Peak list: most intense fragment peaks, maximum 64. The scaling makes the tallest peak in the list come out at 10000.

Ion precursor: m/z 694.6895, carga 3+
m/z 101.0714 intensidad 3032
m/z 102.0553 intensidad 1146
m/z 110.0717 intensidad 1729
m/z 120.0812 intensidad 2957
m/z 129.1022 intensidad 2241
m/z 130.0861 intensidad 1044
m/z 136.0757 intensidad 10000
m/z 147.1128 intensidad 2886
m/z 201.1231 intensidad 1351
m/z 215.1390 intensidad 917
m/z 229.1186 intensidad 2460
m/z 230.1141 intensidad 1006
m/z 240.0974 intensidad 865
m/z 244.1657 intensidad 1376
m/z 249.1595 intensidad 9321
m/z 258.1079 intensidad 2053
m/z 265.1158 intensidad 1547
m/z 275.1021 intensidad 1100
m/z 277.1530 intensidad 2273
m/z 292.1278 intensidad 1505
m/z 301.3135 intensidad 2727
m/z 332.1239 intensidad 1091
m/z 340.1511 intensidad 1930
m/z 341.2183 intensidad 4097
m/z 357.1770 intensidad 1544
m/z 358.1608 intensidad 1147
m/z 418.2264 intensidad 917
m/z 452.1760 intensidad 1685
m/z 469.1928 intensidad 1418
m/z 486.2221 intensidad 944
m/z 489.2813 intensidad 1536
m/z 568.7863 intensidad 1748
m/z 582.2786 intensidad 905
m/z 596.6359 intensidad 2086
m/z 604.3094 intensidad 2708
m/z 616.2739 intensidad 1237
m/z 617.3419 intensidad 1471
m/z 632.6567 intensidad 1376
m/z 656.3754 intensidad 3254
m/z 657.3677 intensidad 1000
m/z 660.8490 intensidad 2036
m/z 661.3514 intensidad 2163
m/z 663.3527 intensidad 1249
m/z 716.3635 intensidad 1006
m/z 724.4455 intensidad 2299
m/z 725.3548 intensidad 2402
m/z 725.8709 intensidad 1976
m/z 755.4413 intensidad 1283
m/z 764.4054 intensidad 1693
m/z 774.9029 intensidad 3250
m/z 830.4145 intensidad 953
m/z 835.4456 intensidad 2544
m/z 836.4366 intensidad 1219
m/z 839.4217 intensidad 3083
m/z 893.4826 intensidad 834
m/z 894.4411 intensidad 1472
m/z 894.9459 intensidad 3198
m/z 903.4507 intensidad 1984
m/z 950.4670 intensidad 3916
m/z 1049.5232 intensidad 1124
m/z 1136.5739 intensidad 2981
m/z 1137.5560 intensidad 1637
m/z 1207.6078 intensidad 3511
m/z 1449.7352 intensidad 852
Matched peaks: y1 +K 147.1128, y4 +GRE 489.2813, y5 +Q 617.3419, y6 +F 764.4054, y7 +A 835.4456, y7^2+ 418.2264, y8 +D 950.4670, y9 +V 1049.5232, y10 +S 1136.5739, y10^2+ 568.7863, y11 +A 1207.6078, y11^2+ 604.3094, y12^2+ +I 660.8490, y13 +E 1449.7352, y14^2+ +V 774.9029, y15^2+ +E 839.4217, y16^2+ +Q 903.4507, b2 +LY 277.1530, y1-18 129.1022, y1-17 130.0861, y13-18^2+ 716.3635, y15-18^2+ 830.4145, y16-18^2+ 894.4411, b16-18^2+ 894.9459, a2 249.1595, int. EV-28 201.1231, int. EV 229.1186, int. QE-28 230.1141, int. QE-18 240.0974, int. QE 258.1079, int. YQ 292.1278, int. EVE-18 340.1511, int. QEV 357.1770, int. EVE 358.1608, int. QEVE 486.2221, Imm-Q 101.0714, Imm-E 102.0553, Imm-F 120.0812, Imm-Y 136.0757, y12^2+ M+1 661.3514
Proposed sequence: LYQEVEIASVDAFQGREK 0.99
Mods: none
Calculated mass: 2081.0429 Da
Mass error: +1.8 ppm
Measured neutral mass: 2081.047 Da
Stretches of unproven order: L1-Y2, G15-E17

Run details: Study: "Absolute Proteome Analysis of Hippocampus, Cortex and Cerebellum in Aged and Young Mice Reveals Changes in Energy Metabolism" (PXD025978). The sample under study is from Mus musculus. Sample conditions: strain: C57BL/10J; extract: SDS lysate, MED FASP LysC and trypsin digest. Peptides were generated by digestion with trypsin. The instrument was Q Exactive HF, and the fragmentation method was HCD.